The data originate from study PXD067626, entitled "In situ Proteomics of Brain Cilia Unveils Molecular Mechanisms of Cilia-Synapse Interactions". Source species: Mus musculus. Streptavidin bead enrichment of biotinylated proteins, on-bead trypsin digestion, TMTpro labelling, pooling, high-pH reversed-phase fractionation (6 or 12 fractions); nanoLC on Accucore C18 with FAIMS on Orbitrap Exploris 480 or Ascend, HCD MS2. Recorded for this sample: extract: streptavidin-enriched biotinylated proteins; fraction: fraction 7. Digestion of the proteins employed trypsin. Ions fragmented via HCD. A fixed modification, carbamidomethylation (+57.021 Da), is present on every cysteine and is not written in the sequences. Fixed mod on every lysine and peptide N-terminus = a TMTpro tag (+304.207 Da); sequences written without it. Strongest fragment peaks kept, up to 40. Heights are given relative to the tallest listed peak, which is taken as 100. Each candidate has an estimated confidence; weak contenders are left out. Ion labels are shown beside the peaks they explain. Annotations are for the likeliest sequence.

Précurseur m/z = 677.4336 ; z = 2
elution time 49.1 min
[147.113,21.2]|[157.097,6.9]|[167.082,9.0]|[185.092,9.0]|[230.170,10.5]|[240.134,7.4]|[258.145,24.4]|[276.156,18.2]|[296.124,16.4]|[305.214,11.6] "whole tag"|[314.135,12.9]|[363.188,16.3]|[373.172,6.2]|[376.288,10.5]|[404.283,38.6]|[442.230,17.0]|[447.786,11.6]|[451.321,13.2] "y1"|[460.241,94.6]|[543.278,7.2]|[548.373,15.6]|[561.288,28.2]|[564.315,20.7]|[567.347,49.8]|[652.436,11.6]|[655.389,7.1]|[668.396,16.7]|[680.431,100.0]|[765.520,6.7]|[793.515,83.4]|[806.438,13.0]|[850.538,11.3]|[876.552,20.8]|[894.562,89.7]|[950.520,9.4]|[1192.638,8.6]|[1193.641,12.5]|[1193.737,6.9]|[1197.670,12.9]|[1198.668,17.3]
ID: EALATLK (about even)
Observed mass: 1352.853 Da